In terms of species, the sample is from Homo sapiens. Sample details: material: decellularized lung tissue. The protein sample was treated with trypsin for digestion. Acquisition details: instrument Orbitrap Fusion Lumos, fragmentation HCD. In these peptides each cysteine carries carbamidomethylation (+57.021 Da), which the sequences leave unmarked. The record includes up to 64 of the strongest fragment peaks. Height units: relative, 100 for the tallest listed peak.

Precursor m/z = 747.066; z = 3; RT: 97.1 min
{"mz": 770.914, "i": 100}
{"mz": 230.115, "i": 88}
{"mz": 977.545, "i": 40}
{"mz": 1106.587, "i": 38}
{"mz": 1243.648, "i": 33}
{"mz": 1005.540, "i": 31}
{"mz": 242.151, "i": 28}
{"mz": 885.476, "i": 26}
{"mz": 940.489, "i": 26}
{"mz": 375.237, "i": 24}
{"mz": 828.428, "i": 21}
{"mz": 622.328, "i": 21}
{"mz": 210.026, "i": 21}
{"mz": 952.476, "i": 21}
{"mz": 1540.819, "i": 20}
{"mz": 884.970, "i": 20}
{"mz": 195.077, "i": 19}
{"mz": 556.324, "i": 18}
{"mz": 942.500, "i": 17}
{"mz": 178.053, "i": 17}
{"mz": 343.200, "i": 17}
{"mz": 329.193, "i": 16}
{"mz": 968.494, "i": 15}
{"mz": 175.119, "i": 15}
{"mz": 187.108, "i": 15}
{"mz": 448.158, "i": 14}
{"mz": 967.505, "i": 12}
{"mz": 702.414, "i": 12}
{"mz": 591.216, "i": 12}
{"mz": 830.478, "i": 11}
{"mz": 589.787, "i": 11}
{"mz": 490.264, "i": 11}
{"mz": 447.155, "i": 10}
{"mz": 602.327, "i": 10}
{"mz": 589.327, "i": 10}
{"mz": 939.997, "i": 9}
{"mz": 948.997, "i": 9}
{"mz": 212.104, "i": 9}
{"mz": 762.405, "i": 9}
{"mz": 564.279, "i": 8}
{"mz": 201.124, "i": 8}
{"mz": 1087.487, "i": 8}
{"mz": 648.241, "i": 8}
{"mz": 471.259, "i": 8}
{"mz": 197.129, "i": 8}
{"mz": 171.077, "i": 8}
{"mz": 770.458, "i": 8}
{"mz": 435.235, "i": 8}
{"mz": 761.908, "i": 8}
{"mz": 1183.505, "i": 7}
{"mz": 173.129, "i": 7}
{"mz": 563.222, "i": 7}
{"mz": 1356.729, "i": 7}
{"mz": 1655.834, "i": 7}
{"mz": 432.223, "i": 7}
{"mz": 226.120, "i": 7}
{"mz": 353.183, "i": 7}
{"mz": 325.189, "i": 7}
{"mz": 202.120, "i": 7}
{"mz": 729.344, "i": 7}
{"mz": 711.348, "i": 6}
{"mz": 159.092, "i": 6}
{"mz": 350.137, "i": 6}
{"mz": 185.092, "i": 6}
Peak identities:
y1 175.119
y3 375.237
y4 490.264
y5 589.327
y6 702.414
y7 830.478
y8 977.545
y9 1106.587
y10 1243.648
y10++ 622.328
y11 1356.729
y13 1540.819
y13++ 770.914
y14 1655.834
y14++ 828.428
y15++ 884.970
y16++ 948.997
y17++ 1005.540
b2 230.115
b3 343.200
b4 471.259
y13-H2O++ 761.908
y13-NH3++ 762.405
y16-H2O++ 939.997
y16-NH3++ 940.489
b2-H2O 212.104
b3-H2O 325.189
a2 202.120
internal SL-CO 173.129
internal PS 185.092
internal SL 201.124
internal QL 242.151
internal PSLH 435.235
internal PSLHE 564.279
internal PSLHEF 711.348
y15++ iso1 885.476
Interpretation: TQLQIDPSLHEFQLVDLSR
Confidence in the match: 99%
Modified residues: none | Molecular formula: C99H159N27O32 | Calculated monoisotopic mass: 2238.1644 Da | Backbone bonds with an ion: 15 of 18 | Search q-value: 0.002 | From protein: Basement membrane-specific heparan sulfate proteoglycan core protein (HSPG2, P98160) | Location: 569-587 | Protein's organism: Homo sapiens | Specificity: one end was not made by the enzyme | Order taken from the database: T1-Q2, P7-S8, L17-S18